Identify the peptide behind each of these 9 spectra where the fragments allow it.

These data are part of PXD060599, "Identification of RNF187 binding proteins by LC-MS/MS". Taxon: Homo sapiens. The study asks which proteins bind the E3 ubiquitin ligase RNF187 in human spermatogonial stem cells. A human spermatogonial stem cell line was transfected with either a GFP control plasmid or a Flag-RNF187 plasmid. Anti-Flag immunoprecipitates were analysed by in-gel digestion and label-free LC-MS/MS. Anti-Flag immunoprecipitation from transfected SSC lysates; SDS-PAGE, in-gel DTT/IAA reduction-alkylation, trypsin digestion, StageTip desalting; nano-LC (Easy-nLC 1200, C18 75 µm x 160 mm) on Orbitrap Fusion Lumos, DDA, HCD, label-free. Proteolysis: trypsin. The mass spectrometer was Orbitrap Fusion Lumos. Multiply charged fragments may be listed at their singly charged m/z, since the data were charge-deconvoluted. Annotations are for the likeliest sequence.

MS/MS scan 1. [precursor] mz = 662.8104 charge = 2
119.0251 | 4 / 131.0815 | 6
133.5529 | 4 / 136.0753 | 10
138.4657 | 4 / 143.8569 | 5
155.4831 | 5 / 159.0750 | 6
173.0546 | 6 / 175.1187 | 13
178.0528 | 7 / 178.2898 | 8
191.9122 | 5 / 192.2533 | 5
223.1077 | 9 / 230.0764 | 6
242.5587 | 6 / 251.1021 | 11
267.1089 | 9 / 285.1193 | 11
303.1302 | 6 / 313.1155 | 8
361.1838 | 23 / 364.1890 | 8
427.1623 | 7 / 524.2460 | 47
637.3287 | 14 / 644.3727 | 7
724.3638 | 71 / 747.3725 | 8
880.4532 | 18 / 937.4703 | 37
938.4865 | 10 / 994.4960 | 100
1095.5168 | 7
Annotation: 175.12 -> y1 +R, 361.18 -> y3 +GE, 524.25 -> y4 +Y, 637.33 -> y5 +I, 724.36 -> y6 +S, 880.45 -> y7 +K[Formyl], 937.47 -> y8 +G, 994.50 -> y9 +G, 173.05 -> b2 +GD, 230.08 -> b3 +G, 313.12 -> b4-H2O, 427.16 -> b6-H2O, 131.08 -> int(GT-CO), 159.08 -> int(GT), 364.19 -> int(SIY), 136.08 -> Y immonium
Candidates: {"GDGTGGK[Formyl]SIYGER": "fairly confident, 90%"}

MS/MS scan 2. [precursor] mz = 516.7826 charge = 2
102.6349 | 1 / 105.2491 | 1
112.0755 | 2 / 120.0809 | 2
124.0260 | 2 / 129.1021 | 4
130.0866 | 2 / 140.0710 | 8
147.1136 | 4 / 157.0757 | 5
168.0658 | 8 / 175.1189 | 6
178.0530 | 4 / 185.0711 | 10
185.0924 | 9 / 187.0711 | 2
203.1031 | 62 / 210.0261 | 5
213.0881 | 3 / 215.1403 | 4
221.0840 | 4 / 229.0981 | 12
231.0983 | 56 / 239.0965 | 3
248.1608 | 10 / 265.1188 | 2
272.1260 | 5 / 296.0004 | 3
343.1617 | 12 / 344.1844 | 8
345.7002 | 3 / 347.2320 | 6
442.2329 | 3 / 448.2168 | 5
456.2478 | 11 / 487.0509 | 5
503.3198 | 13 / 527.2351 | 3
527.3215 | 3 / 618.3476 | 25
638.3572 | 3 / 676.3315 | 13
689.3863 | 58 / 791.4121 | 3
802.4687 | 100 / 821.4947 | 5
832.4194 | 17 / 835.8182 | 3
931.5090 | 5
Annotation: 147.11 -> y1 +K, 248.16 -> y2 +T, 347.23 -> y3 +V, 503.32 -> y4 +K[Formyl], 618.35 -> y5 +D, 689.39 -> y6 +A, 802.47 -> y7 +L, 931.51 -> y8 +E, 231.10 -> b2 +TE, 344.18 -> b3 +L, 129.10 -> y1-H2O, 130.09 -> y1-NH3, 213.09 -> b2-H2O, 203.10 -> a2, 187.07 -> int(AD), 272.13 -> int(DK[Formyl]), 343.16 -> int(ADK[Formyl]), 442.23 -> int(ADK[Formyl]V), 456.25 -> int(LADK[Formyl])
Candidates: {"TELADK[Formyl]VTK": "fairly confident, 90%"}

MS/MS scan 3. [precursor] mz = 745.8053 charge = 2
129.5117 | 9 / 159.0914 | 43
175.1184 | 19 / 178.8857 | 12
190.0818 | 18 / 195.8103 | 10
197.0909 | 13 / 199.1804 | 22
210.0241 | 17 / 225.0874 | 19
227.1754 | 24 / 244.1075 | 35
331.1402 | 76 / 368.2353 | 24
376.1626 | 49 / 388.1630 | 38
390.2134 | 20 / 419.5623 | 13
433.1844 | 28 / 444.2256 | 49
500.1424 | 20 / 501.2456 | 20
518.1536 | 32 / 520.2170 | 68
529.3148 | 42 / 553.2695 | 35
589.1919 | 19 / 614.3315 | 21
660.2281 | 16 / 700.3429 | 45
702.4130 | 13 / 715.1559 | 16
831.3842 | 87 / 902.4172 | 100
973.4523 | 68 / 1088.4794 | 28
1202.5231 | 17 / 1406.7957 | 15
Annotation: 175.12 -> y1 +R, 553.27 -> y4 +YTN, 700.34 -> y5 +F, 831.38 -> y6 +M, 902.42 -> y7 +A, 973.45 -> y8 +A, 1088.48 -> y9 +D, 1202.52 -> y10 +N, 518.15 -> b4, 589.19 -> b5 +A, 660.23 -> b6 +A, 500.14 -> b4-H2O
Candidates: {"[Formyl]-EMNDAAMFYTNR": "fairly confident, 90%"}

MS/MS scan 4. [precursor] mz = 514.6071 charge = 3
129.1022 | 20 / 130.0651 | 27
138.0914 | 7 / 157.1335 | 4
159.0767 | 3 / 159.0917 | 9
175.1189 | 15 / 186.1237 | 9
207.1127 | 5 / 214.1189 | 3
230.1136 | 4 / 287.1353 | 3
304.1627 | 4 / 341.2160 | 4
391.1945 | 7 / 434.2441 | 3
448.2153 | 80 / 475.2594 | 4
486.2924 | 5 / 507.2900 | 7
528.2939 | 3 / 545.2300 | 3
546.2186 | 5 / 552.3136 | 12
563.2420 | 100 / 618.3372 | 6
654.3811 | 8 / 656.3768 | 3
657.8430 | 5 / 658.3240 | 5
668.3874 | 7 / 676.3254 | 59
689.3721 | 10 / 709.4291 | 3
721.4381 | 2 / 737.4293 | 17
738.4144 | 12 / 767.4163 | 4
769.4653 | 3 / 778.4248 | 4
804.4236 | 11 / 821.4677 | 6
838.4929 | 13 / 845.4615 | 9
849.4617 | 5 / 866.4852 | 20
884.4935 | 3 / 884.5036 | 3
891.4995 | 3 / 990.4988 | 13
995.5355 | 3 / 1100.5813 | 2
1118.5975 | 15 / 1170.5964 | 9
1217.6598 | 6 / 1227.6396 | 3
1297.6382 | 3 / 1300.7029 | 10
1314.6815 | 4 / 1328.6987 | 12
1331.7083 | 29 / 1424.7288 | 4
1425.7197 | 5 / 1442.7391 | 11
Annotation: 175.12 -> y1 +R, 304.16 -> y2 +E, 391.19 -> y3 +S, 448.22 -> y4 +G, 563.24 -> y5 +D, 676.33 -> y6 +I, 804.42 -> y7 +K, 990.50 -> y8 +W, 1118.60 -> y9 +K, 1217.66 -> y10 +V, 1331.71 -> y11 +N, 552.31 -> b5, 866.49 -> b7 +WK, 287.14 -> y2-NH3, 545.23 -> y5-H2O, 546.22 -> y5-NH3, 1100.58 -> y9-H2O, 1314.68 -> y11-NH3, 657.84 -> y11-NH3(2+), 849.46 -> b7-NH3, 838.49 -> a7, 186.12 -> int(NV-CO), 214.12 -> int(NV), 528.29 -> int(NVKW), 159.09 -> W immonium
Candidates: {"D[Dehydrated]INVKWKIDGSER": "fairly confident, 85%"}

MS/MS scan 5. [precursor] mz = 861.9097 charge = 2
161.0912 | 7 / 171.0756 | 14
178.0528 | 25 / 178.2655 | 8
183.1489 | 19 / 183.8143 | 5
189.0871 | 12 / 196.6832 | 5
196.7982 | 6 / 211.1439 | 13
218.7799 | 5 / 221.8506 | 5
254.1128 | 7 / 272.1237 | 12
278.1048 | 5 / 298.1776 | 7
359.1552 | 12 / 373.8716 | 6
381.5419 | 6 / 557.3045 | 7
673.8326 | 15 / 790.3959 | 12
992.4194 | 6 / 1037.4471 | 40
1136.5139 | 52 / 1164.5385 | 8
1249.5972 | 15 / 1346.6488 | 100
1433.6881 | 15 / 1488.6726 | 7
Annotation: 1037.45 -> y8, 1136.51 -> y9 +V, 1249.60 -> y10 +I, 1346.65 -> y11 +P, 673.83 -> y11(2+), 1433.69 -> y12 +S, 189.09 -> b2 +TS, 171.08 -> b2-H2O, 272.12 -> b3-H2O, 359.16 -> b4-H2O, 161.09 -> a2, 183.15 -> int(PI-CO), 211.14 -> int(PI), 298.18 -> int(SPI)
Candidates: {"TSTSPIVKSFN[Ammonia-loss]RNEC[Carbamidomethyl]": "doubtful, 20%", "TSTSPIVKSFNRN[Ammonia-loss]EC[Carbamidomethyl]": "doubtful, 20%"}
Positional isomers that this scan does not fully resolve.

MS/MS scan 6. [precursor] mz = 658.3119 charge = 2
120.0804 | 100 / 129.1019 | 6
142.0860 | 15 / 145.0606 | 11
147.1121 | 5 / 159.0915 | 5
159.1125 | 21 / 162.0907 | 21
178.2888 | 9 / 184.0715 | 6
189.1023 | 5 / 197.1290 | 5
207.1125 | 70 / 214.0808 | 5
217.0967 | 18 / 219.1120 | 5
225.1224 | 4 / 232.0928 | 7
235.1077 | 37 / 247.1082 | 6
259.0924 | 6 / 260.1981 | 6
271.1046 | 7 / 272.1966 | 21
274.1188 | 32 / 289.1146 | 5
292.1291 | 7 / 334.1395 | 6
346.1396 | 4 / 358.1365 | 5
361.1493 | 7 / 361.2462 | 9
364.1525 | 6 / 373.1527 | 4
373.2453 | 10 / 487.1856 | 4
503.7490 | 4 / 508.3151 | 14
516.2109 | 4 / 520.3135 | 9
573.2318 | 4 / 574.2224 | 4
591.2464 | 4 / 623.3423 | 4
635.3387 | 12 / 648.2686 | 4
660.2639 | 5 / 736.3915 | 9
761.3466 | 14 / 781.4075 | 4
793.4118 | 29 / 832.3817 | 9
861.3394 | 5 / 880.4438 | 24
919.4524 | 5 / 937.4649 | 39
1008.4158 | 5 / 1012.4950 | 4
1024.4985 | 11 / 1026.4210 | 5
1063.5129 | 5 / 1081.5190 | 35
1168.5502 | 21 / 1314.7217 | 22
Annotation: 147.11 -> y1 +K, 260.20 -> y2 +L, 361.25 -> y3 +T, 508.32 -> y4 +F, 623.34 -> y5 +D, 880.44 -> y8 +AGT[Formyl], 937.46 -> y9 +G, 1024.50 -> y10 +S, 1081.52 -> y11 +G, 1168.55 -> y12 +S, 235.11 -> b2 +FS, 292.13 -> b3 +G, 129.10 -> y1-H2O, 919.45 -> y9-H2O, 503.75 -> y10-H2O(2+), 1063.51 -> y11-H2O, 217.10 -> b2-H2O, 274.12 -> b3-H2O, 361.15 -> b4-H2O, 207.11 -> a2, 145.06 -> int(SG), 214.08 -> int(SGS-H2O), 232.09 -> int(SGS), 289.11 -> int(SGSG), 346.14 -> int(DFT-H2O), 364.15 -> int(DFT), 120.08 -> F immonium
Candidates: {"FSGSGAGT[Formyl]DFTLK": "leaning, 65%"}

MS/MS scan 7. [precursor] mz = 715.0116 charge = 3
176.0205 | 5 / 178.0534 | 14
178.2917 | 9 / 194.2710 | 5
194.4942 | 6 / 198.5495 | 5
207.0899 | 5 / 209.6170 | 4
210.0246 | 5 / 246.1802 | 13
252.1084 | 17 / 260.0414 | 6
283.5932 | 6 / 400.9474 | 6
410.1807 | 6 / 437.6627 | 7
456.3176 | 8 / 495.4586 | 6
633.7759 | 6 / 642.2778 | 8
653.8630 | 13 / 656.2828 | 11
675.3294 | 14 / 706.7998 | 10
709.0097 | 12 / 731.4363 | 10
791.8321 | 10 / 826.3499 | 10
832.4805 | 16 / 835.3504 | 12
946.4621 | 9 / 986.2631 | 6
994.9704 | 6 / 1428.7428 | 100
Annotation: 246.18 -> y2 +VK, 456.32 -> y4 +PI, 731.44 -> y7 +STS, 832.48 -> y8 +T, 946.46 -> y17(2+), 252.11 -> b2 +HN, 437.66 -> b7(2+), 656.28 -> b11(2+), 706.80 -> b12(2+) +T, 994.97 -> y18-NH3(2+), 791.83 -> b14-H2O(2+), 835.35 -> b15-H2O(2+), 709.01 -> parent-H2O(3+)
Candidates: {"HNSYT[Dehydrated]C[Carbamidomethyl]EATHKTSTSPIVK": "doubtful, 15%", "HNS[Dehydrated]YTC[Carbamidomethyl]EATHKTSTSPIVK": "doubtful, 10%", "HNSYTC[Carbamidomethyl]E[Dehydrated]ATHKTSTSPIVK": "doubtful, 5%", "HNSYTC[Carbamidomethyl]EAT[Dehydrated]HKTSTSPIVK": "doubtful, 5%"}
Positional isomers that this scan does not fully resolve.

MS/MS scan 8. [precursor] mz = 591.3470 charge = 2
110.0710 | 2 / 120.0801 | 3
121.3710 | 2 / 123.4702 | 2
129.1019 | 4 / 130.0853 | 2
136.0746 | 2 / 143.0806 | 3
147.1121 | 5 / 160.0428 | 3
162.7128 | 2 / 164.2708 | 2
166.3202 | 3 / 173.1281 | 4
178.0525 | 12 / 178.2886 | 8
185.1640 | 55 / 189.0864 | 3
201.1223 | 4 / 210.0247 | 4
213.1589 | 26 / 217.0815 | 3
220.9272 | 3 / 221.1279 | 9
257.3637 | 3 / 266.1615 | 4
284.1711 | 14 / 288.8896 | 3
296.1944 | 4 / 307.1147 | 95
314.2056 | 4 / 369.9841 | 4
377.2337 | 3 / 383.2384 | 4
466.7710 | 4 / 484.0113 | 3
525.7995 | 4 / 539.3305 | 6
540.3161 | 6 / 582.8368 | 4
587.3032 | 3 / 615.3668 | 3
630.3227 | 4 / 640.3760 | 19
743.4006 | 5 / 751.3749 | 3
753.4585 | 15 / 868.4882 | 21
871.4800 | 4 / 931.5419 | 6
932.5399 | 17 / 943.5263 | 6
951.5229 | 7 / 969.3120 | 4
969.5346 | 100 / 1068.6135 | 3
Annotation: 147.11 -> y1 +K, 284.17 -> y2 +H, 383.24 -> y3 +V, 539.33 -> y4 +K[Formyl], 640.38 -> y5 +T, 753.46 -> y6 +L, 377.23 -> y6(2+), 868.49 -> y7 +D, 969.53 -> y8 +T, 1068.61 -> y9 +V, 213.16 -> b2 +LV, 314.21 -> b3 +T, 129.10 -> y1-H2O, 130.09 -> y1-NH3, 266.16 -> y2-H2O, 951.52 -> y8-H2O, 525.80 -> y9-H2O(2+), 296.19 -> b3-H2O, 185.16 -> a2, 582.84 -> parent-NH3(2+), 173.13 -> int(VT-CO), 189.09 -> int(TD-CO), 201.12 -> int(VT), 217.08 -> int(TD), 110.07 -> H immonium
Candidates: {"LVTDLTK[Formyl]VHK": "fairly confident, 90%"}

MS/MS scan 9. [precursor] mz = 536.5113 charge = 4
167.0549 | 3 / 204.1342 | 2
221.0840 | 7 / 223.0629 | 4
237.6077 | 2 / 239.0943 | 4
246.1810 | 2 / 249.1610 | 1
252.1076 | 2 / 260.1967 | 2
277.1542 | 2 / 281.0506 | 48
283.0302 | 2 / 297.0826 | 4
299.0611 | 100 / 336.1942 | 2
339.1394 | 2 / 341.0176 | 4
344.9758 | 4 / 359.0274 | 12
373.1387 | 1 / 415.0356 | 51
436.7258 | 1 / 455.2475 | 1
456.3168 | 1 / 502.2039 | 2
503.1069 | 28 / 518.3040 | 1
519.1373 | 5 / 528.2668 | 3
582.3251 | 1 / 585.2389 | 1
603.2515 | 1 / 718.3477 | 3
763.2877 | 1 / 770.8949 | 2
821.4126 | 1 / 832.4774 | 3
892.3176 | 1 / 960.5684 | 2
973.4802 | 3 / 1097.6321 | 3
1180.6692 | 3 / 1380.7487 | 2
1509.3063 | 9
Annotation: 246.18 -> y2 +VK, 456.32 -> y4 +PI, 832.48 -> y8, 960.57 -> y9 +K, 1097.63 -> y10 +H, 1180.67 -> y11 +T[Dehydrated], 1380.75 -> y13 +EA, 770.89 -> y14(2+) +C[Carbamidomethyl], 821.41 -> y15(2+) +T, 252.11 -> b2 +HN, 339.14 -> b3 +S, 502.20 -> b4 +Y, 603.25 -> b5 +T, 763.29 -> b6 +C[Carbamidomethyl], 892.32 -> b7 +E, 582.33 -> y11-NH3(2+), 585.24 -> b5-H2O, 373.14 -> b6-H2O(2+)
Candidates: {"HNSYTC[Carbamidomethyl]EAT[Dehydrated]HKTSTSPIVK": "tentative, 40%"}